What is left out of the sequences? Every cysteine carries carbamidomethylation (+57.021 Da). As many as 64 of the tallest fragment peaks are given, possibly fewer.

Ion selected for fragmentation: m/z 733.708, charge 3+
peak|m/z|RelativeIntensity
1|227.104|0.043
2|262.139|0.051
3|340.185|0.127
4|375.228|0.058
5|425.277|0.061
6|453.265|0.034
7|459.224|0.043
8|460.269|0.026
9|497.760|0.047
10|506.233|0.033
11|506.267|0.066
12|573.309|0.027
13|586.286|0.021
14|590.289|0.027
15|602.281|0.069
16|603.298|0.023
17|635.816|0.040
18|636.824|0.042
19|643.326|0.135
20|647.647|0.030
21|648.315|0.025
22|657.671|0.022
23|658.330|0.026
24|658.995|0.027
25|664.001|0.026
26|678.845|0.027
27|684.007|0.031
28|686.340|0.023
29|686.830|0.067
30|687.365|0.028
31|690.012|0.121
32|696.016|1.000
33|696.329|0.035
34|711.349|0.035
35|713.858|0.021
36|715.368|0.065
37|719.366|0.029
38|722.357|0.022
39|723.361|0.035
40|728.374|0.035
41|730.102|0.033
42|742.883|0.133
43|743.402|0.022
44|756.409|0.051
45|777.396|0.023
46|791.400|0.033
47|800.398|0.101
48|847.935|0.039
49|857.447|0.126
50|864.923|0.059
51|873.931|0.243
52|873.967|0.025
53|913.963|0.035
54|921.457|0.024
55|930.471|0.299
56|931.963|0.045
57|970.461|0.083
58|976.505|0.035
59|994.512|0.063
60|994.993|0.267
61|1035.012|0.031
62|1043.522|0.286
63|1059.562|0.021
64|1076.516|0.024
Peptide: IPEIFDLTFEHTLHMIDK 99%
PTMs: none
Explained intensity: 75%
Order not fixed by the main ion series: F9-E10, D17-K18
Fragment ions: 696.02 y17^3+; 930.47 y15^2+; 1043.52 y17^2+; 994.99 y16^2+; 873.93 y14^2+; 643.33 y5; 742.88 y12^2+; 340.19 b3; 857.45 y7; 800.40 y13^2+; 602.28 PEIFD internal; 506.27 y4; 715.37 b6; 994.51 y8; 425.28 a4; 864.92 y14-H2O^2+; 375.23 y3; 262.14 y2; 756.41 y6; 497.76 y8^2+; 227.10 PE internal; 635.82 y10^2+; 976.51 y8-H2O; 453.27 b4; 791.40 y13-H2O^2+; 1035.01 y17-NH3^2+; 921.46 y15-H2O^2+; 686.34 y11^2+; 722.36 b12^2+

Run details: Organism(s): Adineta vaga. Digest: trypsin. MS instrument: timsTOF Pro.